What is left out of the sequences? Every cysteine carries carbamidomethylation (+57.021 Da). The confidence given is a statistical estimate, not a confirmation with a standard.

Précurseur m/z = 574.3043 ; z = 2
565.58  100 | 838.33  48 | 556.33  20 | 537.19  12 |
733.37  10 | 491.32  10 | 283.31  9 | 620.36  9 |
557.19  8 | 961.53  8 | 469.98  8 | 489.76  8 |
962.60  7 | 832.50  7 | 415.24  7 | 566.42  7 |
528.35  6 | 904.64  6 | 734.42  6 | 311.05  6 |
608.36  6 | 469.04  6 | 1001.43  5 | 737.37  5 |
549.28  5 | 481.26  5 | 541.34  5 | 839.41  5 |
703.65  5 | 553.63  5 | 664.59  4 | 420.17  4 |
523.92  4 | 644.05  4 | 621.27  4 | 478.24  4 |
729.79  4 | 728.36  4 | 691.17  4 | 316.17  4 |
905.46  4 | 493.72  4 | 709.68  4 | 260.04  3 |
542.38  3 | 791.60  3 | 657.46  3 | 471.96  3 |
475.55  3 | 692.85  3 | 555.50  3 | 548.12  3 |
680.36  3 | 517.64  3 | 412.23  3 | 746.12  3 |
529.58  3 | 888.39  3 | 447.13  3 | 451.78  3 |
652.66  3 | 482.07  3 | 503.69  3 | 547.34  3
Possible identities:
  SVEVIEACLK (0.99)
Mods: only the fixed ones
Intensity explained: 41%
Cleavages seen: 8 of 9
Stretches of unproven order: S1-V2
Annotation: 565.58 [precursor-H2O²⁺], 733.37 [y6], 491.32 [y4], 620.36 [y5], 961.53 [y8], 832.50 [y7], 415.24 [b4], 528.35 [b5], 734.42 [y6 13C], 1001.43 [b9], 420.17 [y3], 621.27 [y5 13C], 728.36 [b7], 316.17 [b3], 657.46 [b6], 888.39 [b8]

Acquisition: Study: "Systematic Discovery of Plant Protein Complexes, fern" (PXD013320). Species of origin: Ceratopteris richardii. Proteolysis was carried out with trypsin. The experiment used Orbitrap Fusion as its mass spectrometer. Fragments were measured at unit resolution, so match them within 0.5 m/z.